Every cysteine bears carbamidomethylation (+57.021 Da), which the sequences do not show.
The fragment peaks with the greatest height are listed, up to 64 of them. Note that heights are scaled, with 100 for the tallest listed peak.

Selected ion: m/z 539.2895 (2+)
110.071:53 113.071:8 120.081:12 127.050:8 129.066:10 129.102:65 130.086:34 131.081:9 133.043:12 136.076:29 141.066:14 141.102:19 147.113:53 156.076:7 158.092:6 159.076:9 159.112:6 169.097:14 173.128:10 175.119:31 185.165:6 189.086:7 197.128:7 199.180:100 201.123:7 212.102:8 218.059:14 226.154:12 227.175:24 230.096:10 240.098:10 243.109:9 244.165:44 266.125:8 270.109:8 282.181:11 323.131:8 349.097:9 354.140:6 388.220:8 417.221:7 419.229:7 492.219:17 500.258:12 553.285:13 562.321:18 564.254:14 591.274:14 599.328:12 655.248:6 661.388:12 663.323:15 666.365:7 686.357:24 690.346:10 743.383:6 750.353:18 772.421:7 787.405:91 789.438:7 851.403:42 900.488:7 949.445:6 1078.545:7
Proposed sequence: LITSVM(+15.99)NQR, high, 99%
Chemical formula: C44H80N14O15S; Calculated monoisotopic mass: 1076.5648 Da; Matched intensity: 36%; Cleavages seen: 6 of 8; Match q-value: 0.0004; Measured neutral mass: 1076.564 Da; Order taken from the database: N7-Q8
Fragment assignments: 158.092: y(1)-17; 175.119: y(1); 199.180: a(2); 227.175: b(2); 417.221: y(3); 500.258: y(4)-64; 564.254: y(4); 599.328: y(5)-64; 663.323: y(5); 686.357: y(6)-64; 750.353: y(6); 787.405: y(7)-64; 851.403: y(7); 900.488: y(8)-64

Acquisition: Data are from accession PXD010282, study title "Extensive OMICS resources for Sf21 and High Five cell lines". Organisms in this study: Spodoptera frugiperda and Trichoplusia ni. Experimental condition: strain: Sf21; material: cells; extract: tryptic peptides, high pH reversed-phase prefractionated; method: MaxQuant Andromeda peak list, HCD FTMS. Digestion was done with trypsin. Where isotope peaks gave a fragment's charge, it was converted to its singly charged m/z.